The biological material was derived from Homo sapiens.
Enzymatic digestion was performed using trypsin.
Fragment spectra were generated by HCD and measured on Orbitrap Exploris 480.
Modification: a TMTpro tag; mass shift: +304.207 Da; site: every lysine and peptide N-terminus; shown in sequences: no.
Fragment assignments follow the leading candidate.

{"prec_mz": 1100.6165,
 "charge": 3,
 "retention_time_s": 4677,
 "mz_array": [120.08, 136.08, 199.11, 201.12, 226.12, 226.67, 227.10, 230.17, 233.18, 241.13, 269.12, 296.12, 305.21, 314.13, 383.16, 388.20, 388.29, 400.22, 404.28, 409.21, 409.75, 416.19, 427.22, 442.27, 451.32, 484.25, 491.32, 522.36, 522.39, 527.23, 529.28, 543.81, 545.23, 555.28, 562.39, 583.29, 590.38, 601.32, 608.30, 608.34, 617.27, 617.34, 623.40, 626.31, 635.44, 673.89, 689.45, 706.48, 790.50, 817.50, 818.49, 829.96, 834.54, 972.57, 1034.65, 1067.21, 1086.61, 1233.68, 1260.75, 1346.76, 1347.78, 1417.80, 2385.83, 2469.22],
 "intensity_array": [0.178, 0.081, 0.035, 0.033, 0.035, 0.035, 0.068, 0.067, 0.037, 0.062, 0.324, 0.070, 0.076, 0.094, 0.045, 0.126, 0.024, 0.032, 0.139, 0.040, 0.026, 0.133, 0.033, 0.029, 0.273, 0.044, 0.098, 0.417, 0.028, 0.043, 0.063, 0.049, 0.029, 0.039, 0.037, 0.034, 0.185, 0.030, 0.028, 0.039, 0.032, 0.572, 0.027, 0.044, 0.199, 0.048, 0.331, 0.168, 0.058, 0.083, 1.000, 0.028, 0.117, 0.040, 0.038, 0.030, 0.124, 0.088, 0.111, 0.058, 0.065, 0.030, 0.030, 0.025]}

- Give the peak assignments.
  451.32 y1
522.36 y2
635.44 y3
706.48 y4
834.54 y5
1034.65 y7
1260.75 y9
1347.78 y10
404.28 b1
491.32 b2
590.38 b3
689.45 b4
818.49 b5
972.57 b7
1086.61 b8
1233.68 b9
1346.76 b10
1417.80 b11
562.39 a3
790.50 a5
199.11 internal EP-CO
201.12 internal SL
227.10 internal EP
269.12 internal PGN
296.12 internal SPE-H2O
314.13 internal SPE
400.22 internal SIQA
416.19 internal PGNF
427.22 internal PESI
529.28 internal PGNFI
555.28 internal PESIQ
626.31 internal PESIQA
120.08 immonium F
136.08 immonium Y
305.21 intact tag

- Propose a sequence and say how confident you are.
  VSVVEPGNFIAATSLYSPESIQAIAK 99%

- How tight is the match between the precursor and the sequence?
  Error in ppm: -1.0 (calculated m/z 1100.6176).

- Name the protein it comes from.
  D-beta-hydroxybutyrate dehydrogenase, mitochondrial (BDH1, Q02338), residues 233 to 258.

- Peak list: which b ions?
  b1, b2, b3, b4, b5, b7, b8, b9, b10 and b11.